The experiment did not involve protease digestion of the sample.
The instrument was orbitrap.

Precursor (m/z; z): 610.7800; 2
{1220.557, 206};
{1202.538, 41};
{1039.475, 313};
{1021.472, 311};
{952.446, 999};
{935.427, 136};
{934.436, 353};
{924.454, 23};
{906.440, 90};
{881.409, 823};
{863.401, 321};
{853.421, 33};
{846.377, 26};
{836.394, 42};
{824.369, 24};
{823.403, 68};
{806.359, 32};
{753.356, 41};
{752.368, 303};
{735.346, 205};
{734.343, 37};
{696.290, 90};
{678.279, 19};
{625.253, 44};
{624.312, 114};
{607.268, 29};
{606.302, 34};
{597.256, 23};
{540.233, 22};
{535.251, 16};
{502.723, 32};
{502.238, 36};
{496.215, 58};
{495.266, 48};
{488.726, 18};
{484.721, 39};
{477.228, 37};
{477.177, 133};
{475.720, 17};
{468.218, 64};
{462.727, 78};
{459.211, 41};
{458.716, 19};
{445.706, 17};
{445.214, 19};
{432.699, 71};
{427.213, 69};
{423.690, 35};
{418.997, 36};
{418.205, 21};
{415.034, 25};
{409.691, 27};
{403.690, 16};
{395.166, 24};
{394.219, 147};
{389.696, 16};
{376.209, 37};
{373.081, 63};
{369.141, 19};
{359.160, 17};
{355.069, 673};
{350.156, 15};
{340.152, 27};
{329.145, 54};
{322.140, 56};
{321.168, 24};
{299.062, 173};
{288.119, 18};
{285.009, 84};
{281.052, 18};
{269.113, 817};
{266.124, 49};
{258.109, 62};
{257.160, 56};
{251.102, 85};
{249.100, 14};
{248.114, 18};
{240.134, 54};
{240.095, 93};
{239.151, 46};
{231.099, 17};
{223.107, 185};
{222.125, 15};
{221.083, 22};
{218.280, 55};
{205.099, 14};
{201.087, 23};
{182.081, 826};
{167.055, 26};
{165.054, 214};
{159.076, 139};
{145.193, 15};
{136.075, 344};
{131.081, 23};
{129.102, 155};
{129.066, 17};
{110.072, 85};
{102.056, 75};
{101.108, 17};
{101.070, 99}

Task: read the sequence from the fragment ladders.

Since the precursor at m/z 610.7800 has charge 2+, its neutral mass is 1219.545 Da.

y ions in order from the C-terminus, measured from water plus a proton (19.018):
y1 182.081: +163.063 = Y
y2 269.113: +87.032 = S
y3 340.152: +71.039 = A
y5 597.256: +257.104 = a gap that fits A + W, or E + Q (order open)
Final y -> MH+: 623.30 = an unresolved gap

b fragments, read from the N-terminus, starting with one proton (1.007):
b2 257.160: +256.153 = a gap that fits K + Q (order open)
b3 394.219: +137.059 = H
b4 495.266: +101.047 = T
b5 624.312: +129.046 = E
b6 752.368: +128.056 = Q
b7 881.409: +129.041 = E
b8 952.446: +71.037 = A
b9 1039.475: +87.029 = S
From the last b ion to the whole peptide (MH+ - H2O): 163.07 = Y

So far the sequence reads <256.153>HTEQEASY, with masses in place of the unread parts.

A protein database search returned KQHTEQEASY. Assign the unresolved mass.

256.153: KQ, 256.154 by calculation
Its calculated mass is 1219.547 Da, and the precursor gives 1219.545.

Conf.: 0.99
What each peak is: y1 +Y (182.08); y2 +S (269.11); y3 +A (340.15); y5 +QE (597.26); b2 +KQ (257.16); b3 +H (394.22); b4 +T (495.27); b5 +E (624.31); b6 +Q (752.37); b7 +E (881.41); b8 +A (952.45); b9 +S (1039.48); y2-H2O (251.10); y3-H2O (322.14); b2-H2O (239.15); b2-NH3 (240.13); b3-H2O (376.21); b5-H2O (606.30); b6-NH3 (735.35); b7-H2O (863.40); b7-NH3 2+ (432.70); b8-H2O (934.44); b8-NH3 (935.43); b8-NH3 2+ (468.22); b9-H2O (1021.47); a1 (101.11); a7 (853.42); a8 (924.45); p (1220.56); internal AS-CO (131.08); internal AS (159.08); internal EA (201.09); internal TE (231.10); internal EQ-H2O (240.10); internal EQ (258.11); internal QH (266.12); internal EAS (288.12); internal QEA (329.15); internal QHTE (496.22); imm. Q (101.07); imm. E (102.06); imm. H (110.07); imm. Y (136.08)